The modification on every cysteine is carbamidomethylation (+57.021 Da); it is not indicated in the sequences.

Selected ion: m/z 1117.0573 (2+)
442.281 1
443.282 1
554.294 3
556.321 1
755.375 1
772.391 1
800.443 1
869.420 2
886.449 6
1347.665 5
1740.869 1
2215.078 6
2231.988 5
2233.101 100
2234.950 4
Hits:
  PLANSAFANPTFDSPFNPGLR (confidence 90%)
Calculated monoisotopic mass: 2232.0964 Da
Mass error: +1.6 ppm
Share of listed intensity explained: 87%
Bonds covered: 6 of 20
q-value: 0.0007
Residues the ladder does not order: P1-A6, F7-A8, P10-S14, P15-F16, P18-R21
Ions assigned:
precursor: 2233.10
b9: 886.45
y12: 1347.67
b6: 554.29
b9-NH3: 869.42
y4: 442.28
b8-NH3: 755.38
y5: 556.32
b8: 772.39
y7: 800.44

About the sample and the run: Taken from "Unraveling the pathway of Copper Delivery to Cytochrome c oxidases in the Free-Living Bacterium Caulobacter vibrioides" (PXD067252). The sample was taken from Caulobacter vibrioides NA1000. Conditions of this sample: strain: NA1000; material: whole cells. Proteolytic enzyme: trypsin. MS/MS acquired on timsTOF Pro.